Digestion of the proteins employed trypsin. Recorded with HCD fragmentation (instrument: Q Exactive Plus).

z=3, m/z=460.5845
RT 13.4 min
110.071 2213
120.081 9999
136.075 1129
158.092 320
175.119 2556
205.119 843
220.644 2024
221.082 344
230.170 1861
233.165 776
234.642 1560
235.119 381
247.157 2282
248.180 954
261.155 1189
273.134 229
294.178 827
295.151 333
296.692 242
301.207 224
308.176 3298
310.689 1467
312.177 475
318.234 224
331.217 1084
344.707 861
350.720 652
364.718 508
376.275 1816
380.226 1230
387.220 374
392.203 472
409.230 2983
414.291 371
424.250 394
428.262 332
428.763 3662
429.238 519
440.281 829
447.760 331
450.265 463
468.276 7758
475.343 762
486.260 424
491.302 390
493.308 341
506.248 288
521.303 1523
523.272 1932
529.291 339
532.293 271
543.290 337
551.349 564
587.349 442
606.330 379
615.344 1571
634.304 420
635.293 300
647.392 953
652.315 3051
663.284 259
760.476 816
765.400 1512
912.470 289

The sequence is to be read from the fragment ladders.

The precursor ion (m/z 460.5845, charge 3+) has a neutral mass of 1378.732 Da.

y ions, from the C-terminus, starting at water plus a proton (19.018):
y1 175.119: +156.101 = R
y2 312.177: +137.058 = H
y3 409.230: +97.053 = P
y4 523.272: +114.042 = N
y5 652.315: +129.043 = E
y6 765.400: +113.085 = L/I
y7 912.470: +147.070 = F
MH+ exceeds the last y ion by 467.27, corresponding to a mass that would fit H + T, after taking off the terminal +229.16

Series: b; read from: N-terminus; start: a proton (1.007):
b1 331.217: +330.210 = T with the terminal +229.16
b2 468.276: +137.059 = H
b3 615.344: +147.068 = F

The spectrum matches [TMT6plex]-THFLENPHR, whose calculated mass is 1378.731 Da. The ladders do not distinguish L from I.

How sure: 99%
Marked peaks:
imm F	120.081
b2	468.276
b3(2+)	308.176
y5	652.315
y3	409.230
y1	175.119
imm H	110.071
y4	523.272
intact tag	230.170
b3	615.344
b2(2+)	234.642
y6	765.400
b1	331.217
y3(2+)	205.119
a2	440.281
b5(2+)	429.238
b4(2+)	364.718
y2	312.177
y3-17	392.203
b2-18	450.265
a3	587.349
b6(2+)	486.260
y5-18	634.304
int PH	235.119
y2-17	295.151
y1-17	158.092
y5-17	635.293
y7	912.470
y4-17	506.248